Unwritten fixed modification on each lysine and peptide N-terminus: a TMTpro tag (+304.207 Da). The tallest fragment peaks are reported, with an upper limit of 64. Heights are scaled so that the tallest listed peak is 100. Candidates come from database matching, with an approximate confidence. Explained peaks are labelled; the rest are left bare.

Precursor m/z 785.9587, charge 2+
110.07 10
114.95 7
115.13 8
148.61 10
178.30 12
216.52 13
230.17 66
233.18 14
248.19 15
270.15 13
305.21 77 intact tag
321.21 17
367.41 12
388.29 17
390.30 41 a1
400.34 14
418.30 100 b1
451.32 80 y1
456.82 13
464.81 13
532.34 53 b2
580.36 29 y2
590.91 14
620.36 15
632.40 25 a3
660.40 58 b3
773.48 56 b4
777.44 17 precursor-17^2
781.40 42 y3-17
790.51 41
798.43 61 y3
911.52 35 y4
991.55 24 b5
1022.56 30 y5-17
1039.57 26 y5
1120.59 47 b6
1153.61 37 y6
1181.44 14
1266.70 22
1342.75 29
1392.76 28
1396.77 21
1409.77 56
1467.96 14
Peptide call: LNQLW(diox)EK
Chance of being right: 90%
Alternatives: none in contention
PTMs: dioxidation on W5
Explained intensity: 62%
Backbone bonds with an ion: 6 of 6
Taxon: Mus musculus
Precursor neutral mass: 1569.903 Da
Stretches of unproven order: none

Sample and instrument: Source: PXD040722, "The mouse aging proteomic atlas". The sample derives from Mus musculus. Conditions of this sample: strain: C57BL/6J; genotype: wild type; mixed in run: ages 6, 15, 24 and 30 months. Digestion enzyme: trypsin. Acquisition instrument: Orbitrap Fusion Lumos.